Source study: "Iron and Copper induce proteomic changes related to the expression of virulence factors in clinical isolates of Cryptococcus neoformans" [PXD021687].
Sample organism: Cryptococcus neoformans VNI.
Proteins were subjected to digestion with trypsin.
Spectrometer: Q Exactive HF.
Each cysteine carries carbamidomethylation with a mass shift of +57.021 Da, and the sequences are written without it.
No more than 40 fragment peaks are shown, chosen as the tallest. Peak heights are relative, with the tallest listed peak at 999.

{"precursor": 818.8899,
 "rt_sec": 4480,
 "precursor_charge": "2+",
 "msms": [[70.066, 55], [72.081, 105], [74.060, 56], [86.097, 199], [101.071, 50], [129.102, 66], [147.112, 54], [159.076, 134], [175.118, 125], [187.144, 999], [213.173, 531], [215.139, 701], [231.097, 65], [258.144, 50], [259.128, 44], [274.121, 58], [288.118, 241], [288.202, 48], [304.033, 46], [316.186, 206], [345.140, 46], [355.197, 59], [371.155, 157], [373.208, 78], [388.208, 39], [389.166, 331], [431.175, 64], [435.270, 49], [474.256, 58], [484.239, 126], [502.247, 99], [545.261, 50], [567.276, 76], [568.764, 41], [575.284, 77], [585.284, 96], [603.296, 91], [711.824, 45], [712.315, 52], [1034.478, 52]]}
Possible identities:
* TITGETPEEEDFIR [high]
Mods: none | Molecular formula: C70H109N17O28 | Matched intensity: 71% | Backbone bonds with an ion: 8 of 13 | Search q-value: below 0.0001 | From protein: Uncharacterized protein (CNAG_00534, J9VH15) | Protein positions: 51-64 | Stretches of unproven order: T1-I2, P7-D11
Annotated peaks: a2 187.144; b2 215.139; TGET internal 389.166; TGE internal 288.118; b3 316.186; L/I immonium 86.097; TG internal 159.076; b5-H2O 484.239; y1 175.118; b5 502.247; b6-H2O 585.284; b6 603.296; b4 373.208; ET internal 231.097; b4-H2O 355.197; a5 474.256; a1 74.060; P immonium 70.066; y8 1034.478; y3 435.270; y2 288.202; y12(2+) 711.824